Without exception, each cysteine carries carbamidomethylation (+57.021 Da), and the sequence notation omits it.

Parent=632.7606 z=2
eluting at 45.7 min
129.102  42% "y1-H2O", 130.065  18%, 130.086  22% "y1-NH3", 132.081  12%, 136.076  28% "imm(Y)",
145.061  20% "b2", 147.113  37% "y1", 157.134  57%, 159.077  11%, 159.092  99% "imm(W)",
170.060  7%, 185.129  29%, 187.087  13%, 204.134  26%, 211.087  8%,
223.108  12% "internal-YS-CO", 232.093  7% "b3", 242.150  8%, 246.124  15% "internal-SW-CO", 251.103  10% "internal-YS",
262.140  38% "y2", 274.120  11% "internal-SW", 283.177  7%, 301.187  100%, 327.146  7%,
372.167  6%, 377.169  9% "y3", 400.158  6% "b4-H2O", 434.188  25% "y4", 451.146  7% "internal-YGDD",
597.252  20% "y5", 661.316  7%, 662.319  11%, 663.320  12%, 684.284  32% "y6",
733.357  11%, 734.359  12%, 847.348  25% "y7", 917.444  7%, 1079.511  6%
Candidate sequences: {"SGSWYSYGDDK": "99%"}
Modifications: none | Formula: C56H73N13O21 | Error: +1.8 ppm | Intensity explained: 55% | Protein match: Protein RecA (recA, P62221) | Location: 300-310 | Species: Treponema denticola | Observed mass: 1263.507 Da

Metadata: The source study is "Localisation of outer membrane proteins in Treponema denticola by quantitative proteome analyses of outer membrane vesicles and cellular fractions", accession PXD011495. The sample was prepared from Treponema denticola ATCC 35405. Sample conditions: strain: ATCC 35405. Protease for the digest: trypsin. Spectra from Q Exactive, fragmentation method HCD.